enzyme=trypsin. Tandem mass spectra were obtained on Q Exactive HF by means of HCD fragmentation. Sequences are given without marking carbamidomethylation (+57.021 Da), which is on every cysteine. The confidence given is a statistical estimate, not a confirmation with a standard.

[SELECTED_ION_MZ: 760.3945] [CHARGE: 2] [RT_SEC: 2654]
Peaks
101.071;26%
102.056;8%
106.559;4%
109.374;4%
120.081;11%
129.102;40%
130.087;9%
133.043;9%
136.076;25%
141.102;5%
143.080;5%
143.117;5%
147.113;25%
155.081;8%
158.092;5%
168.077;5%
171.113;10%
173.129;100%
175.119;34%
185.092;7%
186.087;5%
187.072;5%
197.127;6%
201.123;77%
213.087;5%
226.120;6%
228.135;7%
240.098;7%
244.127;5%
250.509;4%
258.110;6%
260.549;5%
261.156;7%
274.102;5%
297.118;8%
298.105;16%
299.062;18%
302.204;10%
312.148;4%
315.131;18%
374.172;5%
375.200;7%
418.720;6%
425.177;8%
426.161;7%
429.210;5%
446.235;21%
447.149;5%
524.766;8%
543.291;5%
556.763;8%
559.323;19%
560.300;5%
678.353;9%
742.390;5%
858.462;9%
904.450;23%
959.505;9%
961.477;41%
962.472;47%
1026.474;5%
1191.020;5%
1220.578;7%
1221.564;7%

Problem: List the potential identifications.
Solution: TVVTCTGELLANNK (99%)

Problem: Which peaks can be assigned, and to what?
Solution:
  102.06 imm. E
  129.10 y_1-H2O
  130.09 y_1-NH3
  133.04 imm. C(cam)
  147.11 y_1
  158.09 int AN-CO
  173.13 a_2
  186.09 int AN
  187.07 int GE
  201.12 b_2
  244.13 y_2-NH3
  261.16 y_2
  375.20 y_3
  429.21 y_4-NH3
  446.24 y_4
  559.32 y_5
  858.46 y_8
  959.51 y_9
  961.48 b_9
  962.47 b_9 iso1
  1220.58 y_11

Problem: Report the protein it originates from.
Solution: Uncharacterized protein (PTTT1_LOCUS48828, A0A8J9X7Z3), residues 98 to 111.